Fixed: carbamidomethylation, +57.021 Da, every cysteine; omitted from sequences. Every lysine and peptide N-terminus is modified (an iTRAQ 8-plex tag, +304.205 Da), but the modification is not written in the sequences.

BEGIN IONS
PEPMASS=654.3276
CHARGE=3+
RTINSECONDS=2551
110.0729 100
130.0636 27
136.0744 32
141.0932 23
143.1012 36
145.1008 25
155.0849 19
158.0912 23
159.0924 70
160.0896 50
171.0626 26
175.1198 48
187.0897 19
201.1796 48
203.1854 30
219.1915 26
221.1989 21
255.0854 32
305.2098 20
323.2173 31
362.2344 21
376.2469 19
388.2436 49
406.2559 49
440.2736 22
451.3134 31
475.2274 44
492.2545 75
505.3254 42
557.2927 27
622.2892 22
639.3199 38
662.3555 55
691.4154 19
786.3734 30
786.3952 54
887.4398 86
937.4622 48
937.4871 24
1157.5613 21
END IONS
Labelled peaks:
y1+ +R 175.1198
y4+ +PGY 492.2545
y5+ +F 639.3199
y6+ +F 786.3952
y7+ +T 887.4398
b1+ +T 406.2559
b2+ +V 505.3254
b3+ +W 691.4154
b5+ +MD 937.4871
y1-NH3+ 158.0912
y4-NH3+ 475.2274
y5-NH3+ 622.2892
b7-H2O+ 1157.5613
H immonium 110.0729
Y immonium 136.0744
W immonium 159.0924
whole tag 305.2098
Candidate peptides:
1. TVWMDHTFFPGYR | 90%
Modified residues: only the fixed ones | Calculated monoisotopic mass: 1959.9608 Da | Share of listed intensity explained: 52% | Backbone bonds with an ion: 9 of 12 | Protein: Xanthine dehydrogenase/oxidase (Xdh, Q00519) | Order not fixed by the main ion series: M4-D5, P10-Y12

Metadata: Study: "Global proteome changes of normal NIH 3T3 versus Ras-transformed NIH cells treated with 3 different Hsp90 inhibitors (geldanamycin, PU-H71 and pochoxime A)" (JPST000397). Sample source (organism): Mus musculus. Protease used: trypsin. Measurements were performed with TripleTOF 5600 as the instrument.